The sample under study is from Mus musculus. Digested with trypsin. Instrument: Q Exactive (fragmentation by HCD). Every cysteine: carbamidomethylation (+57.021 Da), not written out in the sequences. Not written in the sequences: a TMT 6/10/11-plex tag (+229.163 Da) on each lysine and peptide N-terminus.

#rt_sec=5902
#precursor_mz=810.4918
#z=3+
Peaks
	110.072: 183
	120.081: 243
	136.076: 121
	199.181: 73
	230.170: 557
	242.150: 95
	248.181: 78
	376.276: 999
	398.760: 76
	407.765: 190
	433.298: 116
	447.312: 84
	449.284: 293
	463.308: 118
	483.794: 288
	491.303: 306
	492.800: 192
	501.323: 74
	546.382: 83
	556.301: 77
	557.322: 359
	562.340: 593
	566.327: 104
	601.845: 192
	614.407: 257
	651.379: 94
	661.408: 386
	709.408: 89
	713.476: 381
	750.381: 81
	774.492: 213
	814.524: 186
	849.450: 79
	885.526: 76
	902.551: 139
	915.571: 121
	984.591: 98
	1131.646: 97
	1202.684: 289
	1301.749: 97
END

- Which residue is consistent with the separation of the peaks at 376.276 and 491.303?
  Spacing 115.027 -> aspartate (D), residue mass 115.027.

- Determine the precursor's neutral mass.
  In daltons, 2428.454, from (m/z − 1.00728) × 3.

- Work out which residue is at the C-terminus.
  Lysine, K.

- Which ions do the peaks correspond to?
  376.276: y1
491.303: y2
562.340: y3
661.408: y4
774.492: y5
902.551: y6
501.323: b3
614.407: b4
713.476: b5
814.524: b6
915.571: b7
1131.646: b9
1202.684: b10
1301.749: b11
885.526: y6-NH3
984.591: b8-H2O
242.150: int. LQ
230.170: tag ion

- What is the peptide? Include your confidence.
  1) TGIIVTTSEAVLLQLVADK 0.99